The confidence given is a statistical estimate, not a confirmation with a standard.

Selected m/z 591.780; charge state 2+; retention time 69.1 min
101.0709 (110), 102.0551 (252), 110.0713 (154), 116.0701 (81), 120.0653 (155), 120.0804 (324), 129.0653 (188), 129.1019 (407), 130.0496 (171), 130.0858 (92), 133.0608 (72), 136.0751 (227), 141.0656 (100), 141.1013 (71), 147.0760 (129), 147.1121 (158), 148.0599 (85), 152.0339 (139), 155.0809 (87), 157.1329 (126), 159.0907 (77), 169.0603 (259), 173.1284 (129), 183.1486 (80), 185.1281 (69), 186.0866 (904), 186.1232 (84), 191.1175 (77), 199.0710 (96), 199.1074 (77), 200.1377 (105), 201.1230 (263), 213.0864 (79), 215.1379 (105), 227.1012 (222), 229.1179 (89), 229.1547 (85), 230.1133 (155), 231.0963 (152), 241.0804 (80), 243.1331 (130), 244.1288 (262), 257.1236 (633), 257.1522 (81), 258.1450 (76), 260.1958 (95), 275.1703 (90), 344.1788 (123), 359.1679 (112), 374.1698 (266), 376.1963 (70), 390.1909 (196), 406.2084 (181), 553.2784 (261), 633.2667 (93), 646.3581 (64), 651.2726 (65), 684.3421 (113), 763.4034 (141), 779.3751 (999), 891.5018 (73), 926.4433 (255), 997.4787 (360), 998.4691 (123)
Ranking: {"GQAFPEFMQK": 0.90}
PTMs: none | Chemical formula: C54H79N13O15S | Monoisotopic mass: 1181.5539 Da | Bonds covered: 7 of 9 | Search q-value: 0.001 | Protein's organism: Blautia producta | Neutral mass: 1181.545 Da | Order taken from the database: G1-Q2, P5-E6
Peak assignments: y1 at 147.1121, y2 at 275.1703, y3 at 406.2084, y4 at 553.2784, y6 at 779.3751, y6 2+ at 390.1909, y7 at 926.4433, y8 at 997.4787, b2 at 186.0866, b3 at 257.1236, y1-H2O at 129.1019, y1-NH3 at 130.0858, y2-NH3 at 258.1450, b2-NH3 at 169.0603, internal-PE-CO at 199.1074, internal-PE at 227.1012, internal-FPE at 374.1698, internal-PEFMQ at 633.2667, Q immonium at 101.0709, E immonium at 102.0551, F immonium at 120.0804

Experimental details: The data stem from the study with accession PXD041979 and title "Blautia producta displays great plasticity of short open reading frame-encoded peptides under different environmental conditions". organism=Blautia producta ATCC 27340 = DSM 2950. Experimental condition: strain: DSM 2950; genome: CP039126; material: cells; time: exponential phase; medium: YCFA; extract: low-molecular-weight fraction, basic depletion (ACN/TEAB). Digestion was done with trypsin. Spectra were acquired by HCD fragmentation.